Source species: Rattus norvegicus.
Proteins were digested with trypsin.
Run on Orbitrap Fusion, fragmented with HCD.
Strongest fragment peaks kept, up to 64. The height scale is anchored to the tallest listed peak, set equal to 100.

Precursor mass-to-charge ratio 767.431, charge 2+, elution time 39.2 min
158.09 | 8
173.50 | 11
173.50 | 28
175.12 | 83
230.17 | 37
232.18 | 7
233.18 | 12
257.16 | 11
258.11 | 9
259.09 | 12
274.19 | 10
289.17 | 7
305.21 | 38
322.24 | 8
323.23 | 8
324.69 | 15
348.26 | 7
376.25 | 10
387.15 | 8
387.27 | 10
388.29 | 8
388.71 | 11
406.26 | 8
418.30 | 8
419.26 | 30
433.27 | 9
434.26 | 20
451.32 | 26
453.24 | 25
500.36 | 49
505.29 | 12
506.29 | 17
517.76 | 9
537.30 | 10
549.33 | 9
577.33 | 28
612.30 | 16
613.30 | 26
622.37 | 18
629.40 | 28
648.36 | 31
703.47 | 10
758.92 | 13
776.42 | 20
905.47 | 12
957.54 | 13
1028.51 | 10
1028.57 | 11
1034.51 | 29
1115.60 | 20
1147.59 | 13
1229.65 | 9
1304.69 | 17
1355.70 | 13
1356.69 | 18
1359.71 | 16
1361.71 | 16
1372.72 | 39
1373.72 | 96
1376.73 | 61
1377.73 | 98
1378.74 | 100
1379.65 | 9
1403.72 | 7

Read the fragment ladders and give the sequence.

The precursor sits at m/z 767.431 with charge 2+, so the neutral mass is 1532.847 Da.

y ladder, read from the C-terminal end, beginning with water plus a proton (19.018):
y1 175.12: +156.10 = R
y2 274.19: +99.07 = V
y3 387.27: +113.08 = L/I
y4 500.36: +113.09 = L/I
y5 629.40: +129.04 = E
y? 957.54: +328.14 = a gap of unknown composition
y? 1028.57: +71.03 = A
y? 1115.60: +87.03 = S
Going from the last y ion to the whole peptide (MH+): 418.25 = N with the terminal +304.21

b-ion series, N-terminus onward, starting at 1.007 (a proton):
b1 419.26: +418.25 = N with the terminal +304.21
b2 506.29: +87.03 = S
b3 577.33: +71.04 = A
b4 648.36: +71.03 = A
b5 776.42: +128.06 = Q
b6 905.47: +129.05 = E
b7 1034.51: +129.04 = E
b8 1147.59: +113.08 = L/I
Last b ion to MH+ minus water: 368.25 = a gap of unknown composition

Answer: the peptide is (tmtpro)-NSAAQEELLVR, with calculated mass 1532.848 Da. Caveat: nothing in these steps tells L from I.

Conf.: secure
Fragment assignments:
mz,ion
158.09,y(1)-17
175.12,y(1)
257.16,y(2)-17
274.19,y(2)
305.21,intact tag
387.15,internal-QEE
387.27,y(3)
419.26,b(1)
500.36,y(4)
506.29,b(2)
549.33,a(3)
577.33,b(3)
629.40,y(5)
648.36,b(4)
758.92,p-17^2
776.42,b(5)
905.47,b(6)
957.54,y(8)
1028.57,y(9)
1034.51,b(7)
1115.60,y(10)
1147.59,b(8)